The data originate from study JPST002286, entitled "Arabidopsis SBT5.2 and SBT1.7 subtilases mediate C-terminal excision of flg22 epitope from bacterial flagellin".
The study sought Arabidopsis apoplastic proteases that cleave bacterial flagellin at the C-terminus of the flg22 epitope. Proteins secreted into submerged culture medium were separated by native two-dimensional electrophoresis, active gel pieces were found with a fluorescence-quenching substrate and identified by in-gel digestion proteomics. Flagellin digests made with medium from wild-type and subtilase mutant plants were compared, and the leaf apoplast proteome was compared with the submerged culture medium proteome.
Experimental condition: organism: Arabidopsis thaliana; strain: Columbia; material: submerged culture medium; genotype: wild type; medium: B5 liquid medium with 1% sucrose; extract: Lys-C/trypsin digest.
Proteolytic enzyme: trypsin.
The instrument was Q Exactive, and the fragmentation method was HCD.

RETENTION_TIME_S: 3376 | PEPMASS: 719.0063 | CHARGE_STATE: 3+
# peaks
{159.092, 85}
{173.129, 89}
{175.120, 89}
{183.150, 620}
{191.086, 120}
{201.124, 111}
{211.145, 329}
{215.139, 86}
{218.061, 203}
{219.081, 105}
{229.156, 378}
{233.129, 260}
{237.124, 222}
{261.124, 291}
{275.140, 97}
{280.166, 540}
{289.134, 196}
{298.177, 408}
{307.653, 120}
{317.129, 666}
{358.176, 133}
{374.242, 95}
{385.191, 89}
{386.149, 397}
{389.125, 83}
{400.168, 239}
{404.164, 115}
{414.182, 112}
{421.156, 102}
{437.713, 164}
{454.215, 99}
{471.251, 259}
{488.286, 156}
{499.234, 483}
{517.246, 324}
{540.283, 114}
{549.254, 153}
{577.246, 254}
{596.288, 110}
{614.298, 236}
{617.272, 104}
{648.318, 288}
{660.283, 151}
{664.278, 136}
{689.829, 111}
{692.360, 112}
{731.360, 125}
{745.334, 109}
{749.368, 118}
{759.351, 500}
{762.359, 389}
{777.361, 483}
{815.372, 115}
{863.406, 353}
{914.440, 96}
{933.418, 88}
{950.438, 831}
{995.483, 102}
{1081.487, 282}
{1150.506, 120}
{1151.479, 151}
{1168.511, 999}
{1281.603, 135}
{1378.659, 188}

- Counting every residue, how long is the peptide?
  19 residues.

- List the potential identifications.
  C(cam)GVSIPYPISMSTNC(cam)NNIK
How sure: firm
Competing matches: none

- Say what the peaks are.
  374.24 y(3) | 488.29 y(4) | 648.32 y(5) | 762.36 y(6) | 863.41 y(7) | 950.44 y(8) | 1081.49 y(9) | 1168.51 y(10) | 1281.60 y(11) | 1378.66 y(12) | 689.83 y(12)++ | 218.06 b(2) | 317.13 b(3) | 404.16 b(4) | 517.25 b(5) | 614.30 b(6) | 777.36 b(7) | 471.25 y(4)-NH3 | 745.33 y(6)-NH3 | 933.42 y(8)-NH3 | 1150.51 y(10)-H2O | 1151.48 y(10)-NH3 | 386.15 b(4)-H2O | 499.23 b(5)-H2O | 596.29 b(6)-H2O | 759.35 b(7)-H2O | 289.13 a(3) | 749.37 a(7) | 173.13 int SI-CO | 183.15 int IP-CO | 191.09 int SM-CO | 201.12 int SI | 211.15 int IP | 219.08 int SM | 233.13 int PY-CO | 261.12 int PY | 280.17 int SIP-H2O | 298.18 int SIP | 358.18 int PYP | 389.13 int NC(cam)N

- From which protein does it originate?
  Non-specific lipid-transfer protein 3 (LTP3, Q9LLR7, Arabidopsis thaliana), residues 97 to 115.